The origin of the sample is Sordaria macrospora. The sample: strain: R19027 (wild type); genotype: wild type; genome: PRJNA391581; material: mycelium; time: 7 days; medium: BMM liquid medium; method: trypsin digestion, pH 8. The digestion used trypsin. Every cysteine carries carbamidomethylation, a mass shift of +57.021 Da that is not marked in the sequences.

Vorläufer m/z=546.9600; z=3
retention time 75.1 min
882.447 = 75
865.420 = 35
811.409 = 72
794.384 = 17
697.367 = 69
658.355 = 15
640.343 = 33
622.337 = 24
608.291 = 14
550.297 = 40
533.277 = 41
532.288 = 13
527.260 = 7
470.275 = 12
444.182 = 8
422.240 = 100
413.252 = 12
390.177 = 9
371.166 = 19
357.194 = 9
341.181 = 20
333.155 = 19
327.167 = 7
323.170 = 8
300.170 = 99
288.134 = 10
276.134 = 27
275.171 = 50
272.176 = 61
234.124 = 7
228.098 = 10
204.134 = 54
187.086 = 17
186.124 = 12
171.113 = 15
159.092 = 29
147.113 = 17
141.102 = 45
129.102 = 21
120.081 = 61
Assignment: IWIGSTVANFQFAGK (prob. 0.99)
PTMs: none | Calculated mass: 1637.8566 Da | Mass error: +1.0 ppm | Share of listed intensity explained: 83% | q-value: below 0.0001 | Protein's organism: Sordaria macrospora | Neutral mass: 1637.858 Da
Interpreted peaks:
147.113 y1
204.134 y2
275.171 y3
422.240 y4
550.297 y5
697.367 y6
811.409 y7
882.447 y8
300.170 b2
413.252 b3
470.275 b4
658.355 b6
129.102 y1-H2O
186.124 y2-H2O
533.277 y5-NH3
794.384 y7-NH3
865.420 y8-NH3
640.343 b6-H2O
272.176 a2
171.113 int(IG)
276.134 int(FQ)
333.155 int(ANF)
357.194 int(WIG)
390.177 int(NFQ)
120.081 imm(F)
159.092 imm(W)